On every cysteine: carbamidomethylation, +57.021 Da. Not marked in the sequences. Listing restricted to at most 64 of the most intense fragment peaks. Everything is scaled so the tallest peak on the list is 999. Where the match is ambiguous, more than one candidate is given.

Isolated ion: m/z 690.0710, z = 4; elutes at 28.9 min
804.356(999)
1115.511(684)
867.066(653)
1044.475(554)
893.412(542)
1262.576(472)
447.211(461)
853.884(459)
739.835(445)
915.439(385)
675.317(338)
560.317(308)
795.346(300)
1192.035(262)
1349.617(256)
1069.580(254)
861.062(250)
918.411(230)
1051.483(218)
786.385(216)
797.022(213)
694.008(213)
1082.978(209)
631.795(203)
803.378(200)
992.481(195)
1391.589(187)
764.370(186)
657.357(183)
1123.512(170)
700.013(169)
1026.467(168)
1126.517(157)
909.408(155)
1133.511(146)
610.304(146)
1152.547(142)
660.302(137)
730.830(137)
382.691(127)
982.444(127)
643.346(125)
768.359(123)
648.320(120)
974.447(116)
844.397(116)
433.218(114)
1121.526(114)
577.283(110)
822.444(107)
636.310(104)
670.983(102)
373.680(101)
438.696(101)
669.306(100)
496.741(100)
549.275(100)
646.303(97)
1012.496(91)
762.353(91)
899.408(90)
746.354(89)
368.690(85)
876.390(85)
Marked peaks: 657.357: y5, 786.385: y6 +E, 915.439: y7 +E, 1044.475: y8 +E, 1115.511: y9 +A, 1262.576: y10 +F, 631.795: y10++, 1349.617: y11 +S, 675.317: y11++, 739.835: y12++ +E, 804.356: y13++ +E, 853.884: y14++ +V, 918.411: y15++ +E, 982.444: y16++ +Q, 1082.978: y18++ +NS, 797.022: y20+++ +SH, 867.066: y22+++ +PL, 1051.483: b10, 1026.467: y8-H2O, 730.830: y12-H2O++, 795.346: y13-H2O++, 909.408: y15-H2O++, 1133.511: b11-NH3, 1391.589: b13-NH3, 433.218: int. EFR, 636.310: int. PLSHNS
Peptide matches:
1. SAPLSHNSQEVEESFAEEEFRHPT: 99%
Formula: C118H173N33O44 | Calculated mass: 2756.2314 Da | Precursor error: +8.5 ppm | Share of listed intensity explained: 57% | Bonds covered: 15 of 23 | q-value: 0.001 | Measured neutral mass: 2756.255 Da | Specificity: one end was not made by the enzyme

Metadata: This sample is of Arabidopsis thaliana origin. Conditions of this sample: material: rosette leaf, StrepTactin affinity eluate. Enzyme used for proteolysis: trypsin. Mass spectrometer: Q Exactive.